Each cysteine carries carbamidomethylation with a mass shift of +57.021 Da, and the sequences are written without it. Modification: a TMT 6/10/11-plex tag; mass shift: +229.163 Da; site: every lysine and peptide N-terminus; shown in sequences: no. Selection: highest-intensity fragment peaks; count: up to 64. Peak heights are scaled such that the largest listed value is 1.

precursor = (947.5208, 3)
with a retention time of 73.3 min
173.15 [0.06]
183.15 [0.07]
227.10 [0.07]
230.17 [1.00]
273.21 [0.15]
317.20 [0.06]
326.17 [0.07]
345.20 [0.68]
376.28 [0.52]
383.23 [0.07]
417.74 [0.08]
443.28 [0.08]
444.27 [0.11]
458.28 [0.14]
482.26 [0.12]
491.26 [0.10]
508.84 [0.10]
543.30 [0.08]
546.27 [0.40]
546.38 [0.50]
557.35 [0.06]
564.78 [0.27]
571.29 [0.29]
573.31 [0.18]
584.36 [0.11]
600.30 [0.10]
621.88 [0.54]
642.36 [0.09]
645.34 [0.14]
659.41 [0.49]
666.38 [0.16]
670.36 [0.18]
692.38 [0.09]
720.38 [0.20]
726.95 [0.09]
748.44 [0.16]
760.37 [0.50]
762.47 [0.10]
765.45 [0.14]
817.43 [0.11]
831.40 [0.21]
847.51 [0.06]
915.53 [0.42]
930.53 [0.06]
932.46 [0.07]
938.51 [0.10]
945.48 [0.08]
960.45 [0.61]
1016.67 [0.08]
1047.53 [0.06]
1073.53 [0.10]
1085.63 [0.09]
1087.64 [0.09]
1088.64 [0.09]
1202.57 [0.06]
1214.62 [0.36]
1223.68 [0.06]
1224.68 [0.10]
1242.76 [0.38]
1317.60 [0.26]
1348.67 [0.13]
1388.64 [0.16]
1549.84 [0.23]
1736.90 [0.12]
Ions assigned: 376.28 [y1], 659.41 [y3], 1016.67 [y4], 508.84 [y4++], 1242.76 [y6], 621.88 [y6++], 726.95 [y8++], 762.47 [y9++], 317.20 [b1], 546.27 [b3], 645.34 [b4], 760.37 [b5], 831.40 [b6], 960.45 [b7], 1073.53 [b8], 1202.57 [b9], 1317.60 [b10], 1388.64 [b11], 932.46 [a7], 584.36 [internal-PEK], 230.17 [cleaved tag]
Putative IDs:
  SNDVDAEIEDAPIPEKPWK 90%
PTMs: only the fixed ones
Molecular formula: C119[13C]12H205N26[15N]3O40
Monoisotopic mass: 2839.5212 Da
Precursor error: +6.8 ppm
Explained intensity: 48%
Cleavages seen: 14 of 18
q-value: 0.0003
Protein match: SWI/SNF complex subunit SMARCC1 (Smarcc1, P97496)
Organism: Mus musculus
Measured neutral mass: 2839.541 Da
Cleavage: one end was not made by the enzyme
Residues whose order the peaks leave open: N2-D3, P12-I13, P14-E15, P17-W18

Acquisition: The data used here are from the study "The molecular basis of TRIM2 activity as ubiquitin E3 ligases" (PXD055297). The study covers Homo sapiens and Mus musculus. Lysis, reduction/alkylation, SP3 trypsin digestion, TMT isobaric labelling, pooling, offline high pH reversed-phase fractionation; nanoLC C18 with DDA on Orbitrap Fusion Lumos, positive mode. The sample: method: TMT isobaric labelling, high pH reversed-phase fractionation, nanoLC-MS/MS DDA; fraction: fraction 11. Proteins were subjected to digestion with trypsin. Fragment ions were generated by HCD.